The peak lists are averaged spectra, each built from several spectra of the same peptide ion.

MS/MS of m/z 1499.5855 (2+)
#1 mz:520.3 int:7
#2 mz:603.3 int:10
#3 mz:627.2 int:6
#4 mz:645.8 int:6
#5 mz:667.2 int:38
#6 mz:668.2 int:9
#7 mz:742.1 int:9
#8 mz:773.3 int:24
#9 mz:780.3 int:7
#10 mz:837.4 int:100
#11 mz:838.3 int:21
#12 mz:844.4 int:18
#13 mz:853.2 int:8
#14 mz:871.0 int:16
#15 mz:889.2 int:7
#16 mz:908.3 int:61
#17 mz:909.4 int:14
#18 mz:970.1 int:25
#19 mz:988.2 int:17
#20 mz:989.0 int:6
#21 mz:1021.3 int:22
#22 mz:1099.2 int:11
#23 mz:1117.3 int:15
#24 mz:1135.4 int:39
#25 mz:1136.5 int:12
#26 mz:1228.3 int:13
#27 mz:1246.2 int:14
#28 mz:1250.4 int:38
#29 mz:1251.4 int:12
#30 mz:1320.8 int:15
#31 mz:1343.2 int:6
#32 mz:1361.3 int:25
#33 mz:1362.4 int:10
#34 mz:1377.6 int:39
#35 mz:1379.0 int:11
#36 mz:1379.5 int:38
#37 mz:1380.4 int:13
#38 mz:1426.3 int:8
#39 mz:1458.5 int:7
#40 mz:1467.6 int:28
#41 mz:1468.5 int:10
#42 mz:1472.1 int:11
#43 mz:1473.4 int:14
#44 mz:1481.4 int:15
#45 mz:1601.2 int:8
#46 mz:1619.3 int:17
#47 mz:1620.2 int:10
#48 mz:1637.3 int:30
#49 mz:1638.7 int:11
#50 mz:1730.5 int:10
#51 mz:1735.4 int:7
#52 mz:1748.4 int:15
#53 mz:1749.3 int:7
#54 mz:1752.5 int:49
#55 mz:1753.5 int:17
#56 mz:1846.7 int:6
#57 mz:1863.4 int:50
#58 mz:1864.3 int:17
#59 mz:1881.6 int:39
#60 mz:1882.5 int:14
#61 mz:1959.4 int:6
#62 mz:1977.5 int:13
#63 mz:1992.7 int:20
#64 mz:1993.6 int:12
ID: EDLGDDDEVEEDEEEDNLAGIM(+15.99)DEEK
Confidence: 0.99
PTMs: oxidation on M22
Chemical formula: C118H180N28O61S
Intensity explained: 84%
Bonds covered: 16 of 25
Order taken from the database: E1-D2, G4-E8, D23-K26
Peaks accounted for:
#1 mz:520.3 int:7 [y4]
#2 mz:603.3 int:10 [none]
#3 mz:627.2 int:6 [b6-H2O]
#4 mz:645.8 int:6 [none]
#5 mz:667.2 int:38 [y5]
#6 mz:668.2 int:9 [y5 13C]
#7 mz:742.1 int:9 [b7-H2O]
#8 mz:773.3 int:24 [none]
#9 mz:780.3 int:7 [y6]
#10 mz:837.4 int:100 [y7]
#11 mz:838.3 int:21 [y7 13C]
#12 mz:844.4 int:18 [none]
#13 mz:853.2 int:8 [none]
#14 mz:871.0 int:16 [b8-H2O]
#15 mz:889.2 int:7 [b8]
#16 mz:908.3 int:61 [y8]
#17 mz:909.4 int:14 [y8 13C]
#18 mz:970.1 int:25 [b9-H2O]
#19 mz:988.2 int:17 [b9]
#20 mz:989.0 int:6 [none]
#21 mz:1021.3 int:22 [y9]
#22 mz:1099.2 int:11 [b10-H2O]
#23 mz:1117.3 int:15 [b10]
#24 mz:1135.4 int:39 [y10]
#25 mz:1136.5 int:12 [y10 13C]
#26 mz:1228.3 int:13 [b11-H2O]
#27 mz:1246.2 int:14 [b11]
#28 mz:1250.4 int:38 [y11]
#29 mz:1251.4 int:12 [y11 13C]
#30 mz:1320.8 int:15 [y23++]
#31 mz:1343.2 int:6 [b12-H2O]
#32 mz:1361.3 int:25 [b12]
#33 mz:1362.4 int:10 [b12 13C]
#34 mz:1377.6 int:39 [y24++]
#35 mz:1379.0 int:11 [none]
#36 mz:1379.5 int:38 [y12]
#37 mz:1380.4 int:13 [y12 13C]
#38 mz:1426.3 int:8 [none]
#39 mz:1458.5 int:7 [none]
#40 mz:1467.6 int:28 [none]
#41 mz:1468.5 int:10 [none]
#42 mz:1472.1 int:11 [none]
#43 mz:1473.4 int:14 [none]
#44 mz:1481.4 int:15 [none]
#45 mz:1601.2 int:8 [b14-H2O]
#46 mz:1619.3 int:17 [b14]
#47 mz:1620.2 int:10 [b14 13C]
#48 mz:1637.3 int:30 [y14]
#49 mz:1638.7 int:11 [none]
#50 mz:1730.5 int:10 [b15-H2O]
#51 mz:1735.4 int:7 [y15-NH3]
#52 mz:1748.4 int:15 [b15]
#53 mz:1749.3 int:7 [b15 13C]
#54 mz:1752.5 int:49 [y15]
#55 mz:1753.5 int:17 [y15 13C]
#56 mz:1846.7 int:6 [none]
#57 mz:1863.4 int:50 [b16]
#58 mz:1864.3 int:17 [b16 13C]
#59 mz:1881.6 int:39 [y16]
#60 mz:1882.5 int:14 [y16 13C]
#61 mz:1959.4 int:6 [b17-H2O]
#62 mz:1977.5 int:13 [b17]
#63 mz:1992.7 int:20 [y17-H2O]
#64 mz:1993.6 int:12 [y17-H2O 13C]

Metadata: Species sampled: Rattus norvegicus. Which fragmentation method? CID. Low-resolution MS/MS; allow 0.5 m/z on fragment masses.